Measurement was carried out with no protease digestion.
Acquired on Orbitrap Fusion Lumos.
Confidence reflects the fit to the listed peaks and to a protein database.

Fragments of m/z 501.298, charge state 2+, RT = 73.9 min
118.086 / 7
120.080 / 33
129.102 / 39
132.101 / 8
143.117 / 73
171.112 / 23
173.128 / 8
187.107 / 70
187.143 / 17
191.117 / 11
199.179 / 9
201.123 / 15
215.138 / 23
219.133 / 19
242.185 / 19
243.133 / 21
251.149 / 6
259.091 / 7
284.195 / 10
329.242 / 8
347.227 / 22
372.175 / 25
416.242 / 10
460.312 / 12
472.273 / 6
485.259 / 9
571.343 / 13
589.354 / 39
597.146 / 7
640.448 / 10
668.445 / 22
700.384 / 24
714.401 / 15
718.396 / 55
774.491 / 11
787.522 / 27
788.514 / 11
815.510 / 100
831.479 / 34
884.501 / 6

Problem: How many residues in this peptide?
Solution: The peptide is 9 residues long.

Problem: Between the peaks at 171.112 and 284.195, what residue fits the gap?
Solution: Taking the difference yields 113.083, in agreement with leucine or isoleucine (L/I), residue mass 113.084.

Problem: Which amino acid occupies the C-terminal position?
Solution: V = valine.

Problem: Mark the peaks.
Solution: 118.086 is y1 +V, 219.133 is y2 +T, 347.227 is y3 +K, 460.312 is y4 +L, 589.354 is y5 +E, 718.396 is y6 +E, 831.479 is y7 +L, 416.242 is y7^2, 171.112 is b2 +GL, 284.195 is b3 +L, 884.501 is b8, 201.123 is y2-18, 571.343 is y5-18, 700.384 is y6-18, 143.117 is a2, 215.138 is internal LE-28, 242.185 is internal LK, 243.133 is internal LE, 259.091 is internal EE, 372.175 is internal LEE, 472.273 is internal ELKT, 485.259 is internal LLEE

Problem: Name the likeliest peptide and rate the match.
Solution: GLLEELKTV
Posterior probability: 99%
Competing matches: none in contention